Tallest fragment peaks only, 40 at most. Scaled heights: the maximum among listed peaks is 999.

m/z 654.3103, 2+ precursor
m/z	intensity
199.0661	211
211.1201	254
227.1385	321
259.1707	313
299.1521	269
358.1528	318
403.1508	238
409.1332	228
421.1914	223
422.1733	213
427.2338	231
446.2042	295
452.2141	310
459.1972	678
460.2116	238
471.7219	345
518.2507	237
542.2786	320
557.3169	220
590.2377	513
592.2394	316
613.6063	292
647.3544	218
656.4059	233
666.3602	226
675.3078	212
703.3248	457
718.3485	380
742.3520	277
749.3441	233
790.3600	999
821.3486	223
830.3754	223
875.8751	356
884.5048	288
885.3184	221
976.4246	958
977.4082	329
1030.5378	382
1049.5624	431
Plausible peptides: {"LAFGESLMTHAM": "99%"}
Elemental formula: C57H90N14O17S2
Share of listed intensity explained: 33%
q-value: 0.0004
Measured neutral mass: 1306.606 Da
Residues whose order the peaks leave open: L1-F3, H10-M12
Assignments:
199.0661	211	?
211.1201	254	?
227.1385	321	?
259.1707	313	?
299.1521	269	?
358.1528	318	y3+
403.1508	238	?
409.1332	228	?
421.1914	223	?
422.1733	213	?
427.2338	231	?
446.2042	295	?
452.2141	310	?
459.1972	678	y4+
460.2116	238	y8++
471.7219	345	?
518.2507	237	b5+
542.2786	320	?
557.3169	220	?
590.2377	513	y5+
592.2394	316	?
613.6063	292	?
647.3544	218	?
656.4059	233	?
666.3602	226	?
675.3078	212	?
703.3248	457	y6+
718.3485	380	?
742.3520	277	?
749.3441	233	?
790.3600	999	y7+
821.3486	223	?
830.3754	223	?
875.8751	356	?
884.5048	288	?
885.3184	221	?
976.4246	958	y9+
977.4082	329	?
1030.5378	382	?
1049.5624	431	?

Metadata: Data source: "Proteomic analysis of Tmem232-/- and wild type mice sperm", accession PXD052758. Sample organism: Mus musculus. Recorded for this sample: material: sperm from caudal epididymis; time: 8 weeks old; multiplexed genotypes: Tmem232 knockout and wild type. The protease here was trypsin. Acquired on timsTOF Pro. Note that fragments of known charge are reported as if singly charged.